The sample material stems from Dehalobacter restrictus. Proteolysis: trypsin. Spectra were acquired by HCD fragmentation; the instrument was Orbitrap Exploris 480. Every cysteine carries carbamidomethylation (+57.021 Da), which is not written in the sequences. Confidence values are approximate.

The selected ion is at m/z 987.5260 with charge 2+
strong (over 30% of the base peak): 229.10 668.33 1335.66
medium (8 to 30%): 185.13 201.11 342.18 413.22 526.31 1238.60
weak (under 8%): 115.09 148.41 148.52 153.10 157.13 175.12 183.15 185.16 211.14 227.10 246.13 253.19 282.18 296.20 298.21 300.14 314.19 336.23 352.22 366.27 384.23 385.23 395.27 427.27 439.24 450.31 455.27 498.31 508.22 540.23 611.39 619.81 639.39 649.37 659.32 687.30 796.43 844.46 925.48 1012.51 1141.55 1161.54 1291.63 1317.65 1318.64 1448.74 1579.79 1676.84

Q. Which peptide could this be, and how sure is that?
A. ALLPMIPPESEFPYTLR
Probability correct: 99%
Other candidates: none

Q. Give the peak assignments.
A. 157.13 is a2, 175.12 is y1, 183.15 is LP-CO internal, 185.13 is b2, 201.11 is PM-CO internal, 211.14 is LP internal, 227.10 is PE internal, 229.10 is PM internal, 298.21 is b3, 342.18 is LPM internal, 395.27 is b4, 439.24 is PMIP internal, 455.27 is LLPM internal, 498.31 is a5, 526.31 is b5, 540.23 is PPESE internal, 611.39 is a6, 619.81 is y10^2, 639.39 is b6, 649.37 is y5, 659.32 is y11-H2O^2, 668.33 is y11^2, 687.30 is PPESEF internal, 796.43 is y6, 925.48 is y7, 1012.51 is y8, 1141.55 is y9, 1238.60 is y10, 1317.65 is y11-H2O, 1318.64 is y11-NH3, 1335.66 is y11, 1448.74 is y12, 1579.79 is y13, 1676.84 is y14

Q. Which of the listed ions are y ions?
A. y1, y5, y6, y7, y8, y9, y10, y11, y12, y13 and y14.

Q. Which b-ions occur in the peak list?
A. b2, b3, b4, b5 and b6.

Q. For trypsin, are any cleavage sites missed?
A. None.

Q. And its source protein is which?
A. Polyribonucleotide nucleotidyltransferase (pnp, A0A857DHG3), residues 415 to 431.